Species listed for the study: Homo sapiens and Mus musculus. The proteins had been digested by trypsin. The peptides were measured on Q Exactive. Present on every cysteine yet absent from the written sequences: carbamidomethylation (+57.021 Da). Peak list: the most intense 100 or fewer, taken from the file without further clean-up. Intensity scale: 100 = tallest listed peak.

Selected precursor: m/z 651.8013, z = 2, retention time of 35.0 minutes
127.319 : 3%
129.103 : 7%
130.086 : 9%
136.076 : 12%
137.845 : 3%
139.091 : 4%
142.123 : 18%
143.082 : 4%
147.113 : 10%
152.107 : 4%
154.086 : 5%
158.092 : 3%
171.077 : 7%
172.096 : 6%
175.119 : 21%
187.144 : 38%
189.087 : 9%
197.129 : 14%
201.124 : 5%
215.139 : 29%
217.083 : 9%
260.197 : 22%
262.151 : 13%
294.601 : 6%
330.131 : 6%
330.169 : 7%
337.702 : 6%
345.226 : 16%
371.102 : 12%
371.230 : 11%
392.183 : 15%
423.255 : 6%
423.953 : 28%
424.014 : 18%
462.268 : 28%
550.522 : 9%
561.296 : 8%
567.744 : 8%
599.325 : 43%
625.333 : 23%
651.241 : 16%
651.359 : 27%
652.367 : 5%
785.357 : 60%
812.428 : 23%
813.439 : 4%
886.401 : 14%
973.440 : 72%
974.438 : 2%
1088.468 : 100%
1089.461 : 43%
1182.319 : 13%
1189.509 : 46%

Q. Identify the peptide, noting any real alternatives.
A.
#1 ITDSTCYSLSR	99%

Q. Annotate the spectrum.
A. [(175.119, "y1"), (262.151, "y2"), (462.268, "y4"), (625.333, "y5"), (785.357, "y6"), (886.401, "y7"), (973.440, "y8"), (1088.468, "y9"), (1189.509, "y10"), (215.139, "b2"), (330.169, "b3"), (158.092, "y1-NH3"), (197.129, "b2-H2O"), (187.144, "a2"), (171.077, "ST-H2O internal"), (189.087, "ST internal"), (201.124, "SL internal"), (217.083, "TD internal"), (136.076, "immonium Y"), (974.438, "y8 M+1")]

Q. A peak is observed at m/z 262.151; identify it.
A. The identity of the m/z 262.151 peak is y2: the last 2 residues (SR), charge 1+.

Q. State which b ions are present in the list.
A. b2 and b3.